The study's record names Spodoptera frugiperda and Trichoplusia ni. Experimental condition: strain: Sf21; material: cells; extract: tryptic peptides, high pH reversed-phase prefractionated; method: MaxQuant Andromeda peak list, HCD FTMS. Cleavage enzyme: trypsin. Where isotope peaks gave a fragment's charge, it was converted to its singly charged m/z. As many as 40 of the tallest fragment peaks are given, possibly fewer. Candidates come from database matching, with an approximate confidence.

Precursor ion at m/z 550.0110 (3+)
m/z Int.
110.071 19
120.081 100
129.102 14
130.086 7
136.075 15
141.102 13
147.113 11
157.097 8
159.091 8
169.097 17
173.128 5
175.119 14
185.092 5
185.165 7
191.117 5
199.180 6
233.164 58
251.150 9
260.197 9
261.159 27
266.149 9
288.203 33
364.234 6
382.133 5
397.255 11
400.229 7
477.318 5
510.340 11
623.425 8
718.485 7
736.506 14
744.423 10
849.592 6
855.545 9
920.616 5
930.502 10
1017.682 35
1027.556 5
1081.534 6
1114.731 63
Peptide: FLVSSPPAILILHLK (99%)
Mods: none; Formula: C81H134N18O18; Matched intensity: 75%; Backbone bonds with an ion: 10 of 14; Precursor neutral mass: 1647.011 Da; Order not shown by the fragments: F1-L2, V3-S5, P7-A8
Peak annotations: [(120.081, "immonium F"), (1114.731, "y10"), (233.164, "a2"), (1017.682, "y9"), (261.159, "b2"), (110.071, "immonium H"), (169.097, "internal PA"), (736.506, "y6"), (129.102, "y1-H2O"), (141.102, "internal PA-CO"), (397.255, "y3"), (510.340, "y4"), (147.113, "y1"), (251.150, "internal LH"), (266.149, "internal PPA"), (260.197, "y2"), (623.425, "y5"), (157.097, "internal SP-CO"), (130.086, "y1-NH3"), (849.592, "y7"), (364.234, "internal ILH"), (477.318, "internal LILH"), (185.092, "internal SP")]